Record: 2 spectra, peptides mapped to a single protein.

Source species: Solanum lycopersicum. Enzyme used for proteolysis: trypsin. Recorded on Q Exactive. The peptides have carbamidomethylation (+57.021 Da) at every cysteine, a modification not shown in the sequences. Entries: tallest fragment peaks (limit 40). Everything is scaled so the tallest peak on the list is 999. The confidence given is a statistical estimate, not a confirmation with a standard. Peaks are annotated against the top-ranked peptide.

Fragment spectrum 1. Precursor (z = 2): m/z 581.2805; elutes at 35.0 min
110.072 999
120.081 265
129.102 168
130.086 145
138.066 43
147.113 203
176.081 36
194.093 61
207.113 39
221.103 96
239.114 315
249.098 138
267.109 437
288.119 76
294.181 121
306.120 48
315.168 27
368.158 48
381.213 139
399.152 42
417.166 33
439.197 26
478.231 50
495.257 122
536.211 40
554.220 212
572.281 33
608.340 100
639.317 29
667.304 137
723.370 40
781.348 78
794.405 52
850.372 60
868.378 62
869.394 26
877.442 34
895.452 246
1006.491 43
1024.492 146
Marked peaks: 147.11 [y1], 294.18 [y2], 381.21 [y3], 495.26 [y4], 608.34 [y5], 723.37 [y6], 794.41 [y7], 895.45 [y8], 1024.49 [y9], 267.11 [b2], 368.16 [b3], 439.20 [b4], 554.22 [b5], 667.30 [b6], 781.35 [b7], 868.38 [b8], 129.10 [y1-H2O], 130.09 [y1-NH3], 478.23 [y4-NH3], 877.44 [y8-H2O], 1006.49 [y9-H2O], 249.10 [b2-H2O], 536.21 [b5-H2O], 850.37 [b8-H2O], 239.11 [a2], 572.28 [precursor-H2O++], 288.12 [TAD internal], 315.17 [INS internal], 110.07 [immonium H], 120.08 [immonium F]
Ranked matches:
- HETADINSFK 99%

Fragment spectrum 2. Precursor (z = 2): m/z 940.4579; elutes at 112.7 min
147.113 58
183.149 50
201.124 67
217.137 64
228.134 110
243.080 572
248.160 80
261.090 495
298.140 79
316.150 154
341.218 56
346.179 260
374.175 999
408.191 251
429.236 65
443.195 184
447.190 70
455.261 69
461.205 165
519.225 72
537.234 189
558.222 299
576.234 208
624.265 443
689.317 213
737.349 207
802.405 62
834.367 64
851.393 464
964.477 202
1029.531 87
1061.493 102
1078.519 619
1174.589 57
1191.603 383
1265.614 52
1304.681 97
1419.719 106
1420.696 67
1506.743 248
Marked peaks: 147.11 [y1], 248.16 [y2], 408.19 [y3], 537.23 [y4], 624.27 [y5], 737.35 [y6], 851.39 [y7], 964.48 [y8], 1078.52 [y9], 1191.60 [y10], 1304.68 [y11], 1419.72 [y12], 1506.74 [y13], 261.09 [b2], 374.18 [b3], 461.21 [b4], 576.23 [b5], 689.32 [b6], 802.41 [b7], 1029.53 [b9], 519.23 [y4-H2O], 834.37 [y7-NH3], 1061.49 [y9-NH3], 243.08 [b2-H2O], 443.20 [b4-H2O], 558.22 [b5-H2O], 346.18 [a3], 201.12 [IS internal], 228.13 [IN internal], 298.14 [ISD-H2O internal], 316.15 [ISD internal], 341.22 [LIN internal], 429.24 [ISDL internal], 447.19 [MISD internal], 455.26 [INLN internal]
Ranked matches:
- (+42.01)-SMISDLINLNLSECTK 99%

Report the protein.
Glutamine synthetase (LOC101261030, A0A3Q7GIP0).

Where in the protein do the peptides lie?
SMISDLINLNLSECTK (2-17), HETADINSFK (296-305).

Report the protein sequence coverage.
That is 26 of 356 residues, so 7%.